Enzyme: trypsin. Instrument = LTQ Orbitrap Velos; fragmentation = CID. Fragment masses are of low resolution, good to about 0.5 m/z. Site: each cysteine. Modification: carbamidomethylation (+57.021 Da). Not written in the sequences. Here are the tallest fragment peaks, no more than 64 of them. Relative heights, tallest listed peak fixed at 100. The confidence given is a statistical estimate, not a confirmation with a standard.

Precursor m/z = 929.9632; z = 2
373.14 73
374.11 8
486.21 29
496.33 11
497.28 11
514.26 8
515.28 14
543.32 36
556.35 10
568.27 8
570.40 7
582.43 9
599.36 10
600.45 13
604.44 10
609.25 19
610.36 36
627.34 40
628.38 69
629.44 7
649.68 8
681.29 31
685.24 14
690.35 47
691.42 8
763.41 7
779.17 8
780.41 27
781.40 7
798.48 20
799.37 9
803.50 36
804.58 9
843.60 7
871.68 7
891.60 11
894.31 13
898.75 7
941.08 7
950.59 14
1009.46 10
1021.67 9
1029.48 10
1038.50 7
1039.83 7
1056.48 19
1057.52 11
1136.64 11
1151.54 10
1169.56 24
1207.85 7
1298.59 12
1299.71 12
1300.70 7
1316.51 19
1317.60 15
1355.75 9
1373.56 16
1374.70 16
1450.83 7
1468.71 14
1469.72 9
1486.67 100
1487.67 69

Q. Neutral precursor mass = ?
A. Using (m/z − 1.00728) × 2, the mass is 1857.912 Da.

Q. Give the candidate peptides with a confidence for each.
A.
* DTLTEYDAFLFGIPTR (0.99)

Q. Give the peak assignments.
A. y3 373.14; y4 486.21; y5 543.32; y6 690.35; y7 803.50; y8 950.59; y9 1021.67; y10 1136.64; b9 1056.48; b10 1169.56; b11 1316.51; b12 1373.56; b13 1486.67; b9-H2O 1038.50; b10-H2O 1151.54; b11-H2O 1298.59; b13-H2O 1468.71; y3 isotope 374.11; y6 isotope 691.42; y7 isotope 804.58; b9 isotope 1057.52; b11 isotope 1317.60; b12 isotope 1374.70; b13-H2O isotope 1469.72; b13 isotope 1487.67